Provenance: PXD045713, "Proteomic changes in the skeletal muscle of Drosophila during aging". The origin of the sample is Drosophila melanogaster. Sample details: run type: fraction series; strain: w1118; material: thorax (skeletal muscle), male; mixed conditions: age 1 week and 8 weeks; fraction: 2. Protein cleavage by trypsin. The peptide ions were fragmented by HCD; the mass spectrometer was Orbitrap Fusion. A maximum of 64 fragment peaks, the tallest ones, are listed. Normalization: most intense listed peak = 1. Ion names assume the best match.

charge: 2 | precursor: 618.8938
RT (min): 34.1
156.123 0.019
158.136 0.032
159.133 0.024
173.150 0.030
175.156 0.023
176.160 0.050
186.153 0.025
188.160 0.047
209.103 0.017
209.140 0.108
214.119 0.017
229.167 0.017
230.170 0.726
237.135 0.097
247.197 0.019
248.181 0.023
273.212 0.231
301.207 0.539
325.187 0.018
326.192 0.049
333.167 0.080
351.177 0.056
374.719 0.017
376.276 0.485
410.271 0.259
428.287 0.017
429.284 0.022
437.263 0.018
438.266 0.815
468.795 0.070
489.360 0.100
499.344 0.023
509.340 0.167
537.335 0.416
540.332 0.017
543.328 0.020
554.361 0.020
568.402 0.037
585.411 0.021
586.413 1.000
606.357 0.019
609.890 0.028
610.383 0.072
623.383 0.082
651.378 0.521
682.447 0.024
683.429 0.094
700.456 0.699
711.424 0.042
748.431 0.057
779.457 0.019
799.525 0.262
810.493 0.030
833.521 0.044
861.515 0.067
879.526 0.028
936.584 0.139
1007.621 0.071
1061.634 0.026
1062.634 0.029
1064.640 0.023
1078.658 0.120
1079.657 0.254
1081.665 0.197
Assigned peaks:
y1: 376.276
y2: 489.360
y3: 586.413
y4: 700.456
y5: 799.525
y6: 936.584
y6++: 468.795
b1: 301.207
b2: 438.266
b3: 537.335
b4: 651.378
b4++: 326.192
b5: 748.431
b5++: 374.719
b6: 861.515
y3-H2O: 568.402
y4-H2O: 682.447
y4-NH3: 683.429
a1: 273.212
a2: 410.271
a3: 509.340
a4: 623.383
a6: 833.521
prec-H2O++: 609.890
prec-NH3++: 610.383
internal-HV-CO: 209.140
internal-VN: 214.119
internal-HV: 237.135
internal-NPL: 325.187
internal-HVN: 351.177
cleaved tag: 230.170
Putative peptide: [+229.1629]-AHVNPLK[+229.1629] (near certain, 99%)
Modified residues: a TMT 6/10/11-plex tag on the N-terminus and a TMT 6/10/11-plex tag on K7; Formula: C51[13C]8H99N13[15N]2O13; Calculated mass: 1235.7756 Da; Precursor error: -2.1 ppm; Bond coverage: 6 of 6; Source protein: Amidophosphoribosyltransferase (Prat2, Q967S0); Residues: 519-525; Protein's organism: Drosophila melanogaster